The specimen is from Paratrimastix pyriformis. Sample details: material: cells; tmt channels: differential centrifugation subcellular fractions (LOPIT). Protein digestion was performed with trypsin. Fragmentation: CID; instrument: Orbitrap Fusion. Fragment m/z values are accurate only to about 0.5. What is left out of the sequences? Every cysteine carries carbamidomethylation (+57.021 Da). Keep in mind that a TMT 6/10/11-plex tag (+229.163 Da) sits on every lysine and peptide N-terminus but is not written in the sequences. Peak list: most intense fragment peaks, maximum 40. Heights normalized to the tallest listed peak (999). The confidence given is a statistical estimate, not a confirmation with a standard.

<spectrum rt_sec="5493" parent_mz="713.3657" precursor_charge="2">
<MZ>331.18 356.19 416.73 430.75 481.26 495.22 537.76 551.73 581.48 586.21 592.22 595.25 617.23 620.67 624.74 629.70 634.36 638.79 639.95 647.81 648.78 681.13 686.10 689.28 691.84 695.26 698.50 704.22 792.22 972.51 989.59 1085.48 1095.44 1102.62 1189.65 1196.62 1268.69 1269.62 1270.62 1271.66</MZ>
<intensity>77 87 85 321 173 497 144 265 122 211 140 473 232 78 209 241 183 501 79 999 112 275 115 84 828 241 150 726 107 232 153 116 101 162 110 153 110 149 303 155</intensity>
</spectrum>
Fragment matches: 695.26 is y_6+, 792.22 is y_7+, 1095.44 is y_9+, 331.18 is b_1+, 634.36 is b_3+, 430.75 is b_5++, 989.59 is b_6+, 495.22 is b_6++, 1102.62 is b_7+, 1189.65 is b_8+, 595.25 is b_8++, 638.79 is b_9++, 617.23 is b_3-NH3+, 972.51 is b_6-NH3+, 1085.48 is b_7-NH3+, 704.22 is precursor-H2O++
Ranking:
1. TFRPEEISSM	high
Mods: only the fixed ones | Elemental formula: C59[13C]4H101N14[15N]O20S | Calculated mass: 1424.7173 Da | Mass error: -0.3 ppm | Explained intensity: 45% | Bond coverage: 8 of 9 | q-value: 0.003 | Specificity: one end was not made by the enzyme | Residues the ladder does not order: F2-R3